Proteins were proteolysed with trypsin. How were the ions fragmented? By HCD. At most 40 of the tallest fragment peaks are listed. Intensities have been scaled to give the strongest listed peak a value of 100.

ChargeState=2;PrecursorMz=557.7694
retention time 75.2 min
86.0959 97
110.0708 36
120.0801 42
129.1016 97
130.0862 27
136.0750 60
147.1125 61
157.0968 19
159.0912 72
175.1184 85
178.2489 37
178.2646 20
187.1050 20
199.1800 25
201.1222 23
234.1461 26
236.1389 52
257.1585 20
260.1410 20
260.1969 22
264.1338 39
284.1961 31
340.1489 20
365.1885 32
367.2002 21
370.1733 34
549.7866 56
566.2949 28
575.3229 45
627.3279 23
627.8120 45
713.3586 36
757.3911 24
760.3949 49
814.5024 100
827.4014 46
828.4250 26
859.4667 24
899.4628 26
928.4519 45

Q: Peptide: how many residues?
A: It has 9 residues.

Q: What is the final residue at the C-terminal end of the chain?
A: The residue is lysine (K).

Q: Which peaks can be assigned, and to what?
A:
147.1125 y1
367.2002 y3
566.2949 y5
713.3586 y6
827.4014 y7
928.4519 y8
129.1016 y1-H2O
130.0862 y1-NH3
260.1410 a2
120.0801 immonium F
136.0750 immonium Y
159.0912 immonium W

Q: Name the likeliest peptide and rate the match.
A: WTNFAQGYK
Estimated confidence: 99%

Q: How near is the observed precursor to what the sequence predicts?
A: -0.1 ppm, based on a calculated m/z of 557.7694.

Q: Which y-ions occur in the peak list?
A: y1, y3, y5, y6, y7 and y8.